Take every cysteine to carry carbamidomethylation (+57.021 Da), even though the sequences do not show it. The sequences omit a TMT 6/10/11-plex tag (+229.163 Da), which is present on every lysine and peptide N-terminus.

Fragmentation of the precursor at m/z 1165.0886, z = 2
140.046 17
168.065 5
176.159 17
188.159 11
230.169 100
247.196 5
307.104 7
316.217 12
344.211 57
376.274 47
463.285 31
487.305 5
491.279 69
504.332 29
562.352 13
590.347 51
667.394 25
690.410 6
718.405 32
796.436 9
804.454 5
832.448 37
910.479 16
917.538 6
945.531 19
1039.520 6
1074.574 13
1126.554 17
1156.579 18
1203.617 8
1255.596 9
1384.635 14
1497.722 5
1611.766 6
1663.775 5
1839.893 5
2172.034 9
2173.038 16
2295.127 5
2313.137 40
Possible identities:
1. NFVQNIEESENEYQK | 99%
Calculated monoisotopic mass: 2328.1640 Da
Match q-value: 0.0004
Neutral mass: 2328.163 Da
Residues the ladder does not order: none
Assigned peaks: 230.169 = intact tag, 316.217 = a1, 344.211 = b1, 376.274 = y1, 463.285 = a2, 487.305 = y2-NH3, 491.279 = b2, 504.332 = y2, 562.352 = a3, 590.347 = b3, 667.394 = y3, 690.410 = a4, 718.405 = b4, 796.436 = y4, 804.454 = a5, 832.448 = b5, 910.479 = y5, 917.538 = a6, 945.531 = b6, 1039.520 = y6, 1074.574 = b7, 1126.554 = y7, 1156.579 = parent-NH3++, 1203.617 = b8, 1255.596 = y8, 1384.635 = y9, 1497.722 = y10, 1611.766 = y11

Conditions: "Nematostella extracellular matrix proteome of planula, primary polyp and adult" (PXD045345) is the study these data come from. The analysed material came from Nematostella vectensis. Sample conditions: material: decellularized mesoglea (extracellular matrix). Proteins were cut into peptides with trypsin. The experiment used Q Exactive as its mass spectrometer.